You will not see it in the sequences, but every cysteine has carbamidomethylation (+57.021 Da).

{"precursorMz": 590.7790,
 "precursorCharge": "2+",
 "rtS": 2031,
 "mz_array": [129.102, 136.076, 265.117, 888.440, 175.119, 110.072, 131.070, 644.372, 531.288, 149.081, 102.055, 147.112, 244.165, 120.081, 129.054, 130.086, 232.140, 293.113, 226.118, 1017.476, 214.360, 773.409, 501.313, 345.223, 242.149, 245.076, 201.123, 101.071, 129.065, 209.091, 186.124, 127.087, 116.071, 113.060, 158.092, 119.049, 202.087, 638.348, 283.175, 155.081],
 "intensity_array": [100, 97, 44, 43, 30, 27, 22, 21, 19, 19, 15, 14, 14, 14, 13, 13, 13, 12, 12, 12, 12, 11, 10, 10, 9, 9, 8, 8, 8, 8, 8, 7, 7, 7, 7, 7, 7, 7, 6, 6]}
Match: YEDEINK(glut)R
Reliability: fairly high, 90%
Formula: C50H77N13O20
Theoretical neutral mass: 1179.5408 Da
Mass error: +2.3 ppm
Intensity explained: 45%
Bonds covered: 6 of 7
Observed mass: 1179.543 Da
Matched peaks:
102.06	immonium E
136.08	immonium Y
158.09	y(1)-NH3
175.12	y(1)
245.08	internal ED
265.12	a(2)
293.11	b(2)
531.29	y(3)
644.37	y(4)
773.41	y(5)
888.44	y(6)
1017.48	y(7)

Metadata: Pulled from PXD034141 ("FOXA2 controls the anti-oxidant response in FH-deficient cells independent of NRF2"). The sample was prepared from Mus musculus. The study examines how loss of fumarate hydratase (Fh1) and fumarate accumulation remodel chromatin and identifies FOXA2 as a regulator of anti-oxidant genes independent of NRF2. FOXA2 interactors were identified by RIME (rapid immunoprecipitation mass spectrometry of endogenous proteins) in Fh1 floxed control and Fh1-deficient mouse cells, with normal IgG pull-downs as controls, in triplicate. The sample: strain: Fh1-/- clone 1 cell line; material: cells; genotype: Fh1 knockout; time: 48 hours culture; extract: RIME immunoprecipitation, on-bead tryptic digest. Protease: trypsin. Run on Q Exactive HF, fragmented with HCD.